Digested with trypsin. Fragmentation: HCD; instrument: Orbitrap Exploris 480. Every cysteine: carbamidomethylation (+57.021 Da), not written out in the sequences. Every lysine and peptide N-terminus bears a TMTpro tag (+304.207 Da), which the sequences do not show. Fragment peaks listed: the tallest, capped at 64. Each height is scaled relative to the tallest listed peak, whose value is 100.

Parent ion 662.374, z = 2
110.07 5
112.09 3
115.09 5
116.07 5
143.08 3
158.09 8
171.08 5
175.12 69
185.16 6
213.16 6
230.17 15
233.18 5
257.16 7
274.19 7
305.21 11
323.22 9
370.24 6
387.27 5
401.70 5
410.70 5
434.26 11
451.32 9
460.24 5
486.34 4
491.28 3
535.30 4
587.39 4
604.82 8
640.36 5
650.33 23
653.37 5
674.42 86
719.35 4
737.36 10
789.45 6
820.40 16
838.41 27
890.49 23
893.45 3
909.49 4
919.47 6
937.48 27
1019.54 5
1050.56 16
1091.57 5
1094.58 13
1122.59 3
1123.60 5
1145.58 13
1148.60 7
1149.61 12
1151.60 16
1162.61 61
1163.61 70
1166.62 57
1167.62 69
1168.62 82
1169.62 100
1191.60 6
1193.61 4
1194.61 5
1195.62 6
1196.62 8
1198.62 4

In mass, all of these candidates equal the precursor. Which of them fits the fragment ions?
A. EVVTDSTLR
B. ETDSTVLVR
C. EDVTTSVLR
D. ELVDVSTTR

Selected: B, ETDSTVLVR. b and y ions matched to peaks: 3 for A, 15 for B, 5 for C and 3 for D.

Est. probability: 99%
Ion assignments: 175.12 [y1]; 274.19 [y2]; 387.27 [y3]; 486.34 [y4]; 587.39 [y5]; 674.42 [y6]; 789.45 [y7]; 890.49 [y8]; 434.26 [b1]; 535.30 [b2]; 650.33 [b3]; 737.36 [b4]; 838.41 [b5]; 937.48 [b6]; 1050.56 [b7]; 158.09 [y1-NH3]; 257.16 [y2-NH3]; 370.24 [y3-NH3]; 719.35 [b4-H2O]; 820.40 [b5-H2O]; 919.47 [b6-H2O]; 909.49 [a6]; 653.37 [p-H2O++]; 112.09 [imm. R-NH3]; 305.21 [intact tag]